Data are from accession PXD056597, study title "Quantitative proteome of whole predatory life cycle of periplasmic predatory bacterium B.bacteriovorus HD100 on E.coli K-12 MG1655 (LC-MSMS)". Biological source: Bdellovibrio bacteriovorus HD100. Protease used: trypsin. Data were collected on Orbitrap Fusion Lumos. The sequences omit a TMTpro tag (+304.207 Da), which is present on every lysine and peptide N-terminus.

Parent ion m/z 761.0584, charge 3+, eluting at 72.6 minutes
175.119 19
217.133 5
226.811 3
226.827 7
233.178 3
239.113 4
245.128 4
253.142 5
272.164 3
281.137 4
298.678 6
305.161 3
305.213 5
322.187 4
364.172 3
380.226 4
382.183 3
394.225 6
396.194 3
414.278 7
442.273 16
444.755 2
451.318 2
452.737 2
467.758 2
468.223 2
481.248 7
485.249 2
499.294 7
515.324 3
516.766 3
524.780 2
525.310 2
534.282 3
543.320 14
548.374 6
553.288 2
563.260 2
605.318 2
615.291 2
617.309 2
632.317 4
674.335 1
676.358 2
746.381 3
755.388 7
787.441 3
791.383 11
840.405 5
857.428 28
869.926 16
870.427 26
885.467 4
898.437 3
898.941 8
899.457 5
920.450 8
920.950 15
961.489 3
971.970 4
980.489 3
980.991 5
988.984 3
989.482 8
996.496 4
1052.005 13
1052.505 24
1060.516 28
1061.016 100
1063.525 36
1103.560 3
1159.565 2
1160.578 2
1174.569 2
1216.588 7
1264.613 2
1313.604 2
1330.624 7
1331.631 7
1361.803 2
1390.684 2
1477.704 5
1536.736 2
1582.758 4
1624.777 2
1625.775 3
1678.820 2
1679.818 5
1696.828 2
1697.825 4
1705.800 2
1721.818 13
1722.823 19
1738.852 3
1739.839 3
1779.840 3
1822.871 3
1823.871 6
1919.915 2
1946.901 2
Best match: HTPFFNGYRPQFYFR 99%
Molecular formula: C105[13C]7H150N26[15N]2O24
Precursor error: -0.9 ppm
Bonds covered: 11 of 14
From protein: Elongation factor Tu (tuf, Q6MJ00)
Position in protein: 322-336
Measured neutral mass: 2280.153 Da
Order taken from the database: P3-F4, Y8-R9, P10-Q11
Fragment annotation:
857.43 → y6+
870.43 → y13++ M+1
175.12 → y1+
1722.82 → y13-NH3+ M+1
869.93 → y13++
442.27 → b1+
920.95 → y14++ M+1
543.32 → b2+
1721.82 → y13-NH3+
920.45 → y14++
414.28 → a1+
1331.63 → y10-NH3+ M+1
755.39 → precursor-NH3+++
1330.62 → y10-NH3+
1216.59 → y9-NH3+
394.23 → b4++
1823.87 → y14-NH3+ M+1
1477.70 → y11-NH3+
305.21 → whole tag
840.41 → y6-NH3+
980.99 → b13++ M+1
632.32 → y4+
322.19 → y2+
996.50 → y7-NH3+
971.97 → b13-NH3++
1625.78 → y12-NH3+ M+1
980.49 → b13++
305.16 → y2-NH3+
1822.87 → y14-NH3+
787.44 → b4+
1738.85 → y13+
272.16 → b2++
515.32 → a2+
485.25 → y3+
553.29 → b7++
525.31 → b2-H2O+
467.76 → b5++
615.29 → y4-NH3+
617.31 → y9++
1624.78 → y12-NH3+
1159.57 → y8-NH3+
524.78 → b6++
563.26 → internal PFFNG
468.22 → y3-NH3+
674.34 → y10++